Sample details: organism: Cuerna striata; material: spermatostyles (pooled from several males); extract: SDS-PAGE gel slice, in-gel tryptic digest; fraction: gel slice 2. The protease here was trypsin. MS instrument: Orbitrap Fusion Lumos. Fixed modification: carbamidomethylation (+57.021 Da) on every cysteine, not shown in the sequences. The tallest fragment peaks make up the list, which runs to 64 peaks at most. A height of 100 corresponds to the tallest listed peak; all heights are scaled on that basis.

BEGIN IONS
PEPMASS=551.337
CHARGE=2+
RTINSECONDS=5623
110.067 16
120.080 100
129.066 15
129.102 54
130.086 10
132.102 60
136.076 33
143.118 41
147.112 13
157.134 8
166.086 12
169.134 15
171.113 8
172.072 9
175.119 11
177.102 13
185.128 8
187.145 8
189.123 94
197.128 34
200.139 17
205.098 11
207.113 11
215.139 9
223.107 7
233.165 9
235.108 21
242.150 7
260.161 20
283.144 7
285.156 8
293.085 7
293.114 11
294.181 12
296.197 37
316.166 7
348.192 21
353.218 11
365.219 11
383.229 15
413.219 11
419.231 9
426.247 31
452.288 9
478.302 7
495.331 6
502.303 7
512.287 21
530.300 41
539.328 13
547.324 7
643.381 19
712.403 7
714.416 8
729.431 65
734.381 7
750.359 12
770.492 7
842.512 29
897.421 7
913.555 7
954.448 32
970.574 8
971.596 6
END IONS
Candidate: AKPVVSFIAGL
ID confidence: almost certain, 99%
Elemental formula: C53H88N12O13 | Explained intensity: 49% | Cleavages seen: 6 of 10 | From protein: ATP-citrate synthase/succinyl-CoA ligase C-terminal domain-containing protein (g.8940, A0A1B6F7H0) | Protein positions: 141-151 | Measured neutral mass: 1100.659 Da | Cleavage: one end was not made by the enzyme | Residues whose order the peaks leave open: A1-K2, P3-V5, S6-F7
Marked peaks:
- y1, 132.102
- y2, 189.123
- y3, 260.161
- b2, 200.139
- b5, 495.331
- b7, 729.431
- b7 2+, 365.219
- b8, 842.512
- b9, 913.555
- b10, 970.574
- y2-H2O, 171.113
- y3-H2O, 242.150
- b5-NH3, 478.302
- b7-NH3, 712.403
- int(PVV), 296.197
- int(SFI), 348.192
- int(PVVS), 383.229
- int(SFIA), 419.231
- int(PVVSF), 530.300
- int(PVVSFI), 643.381
- F immonium, 120.080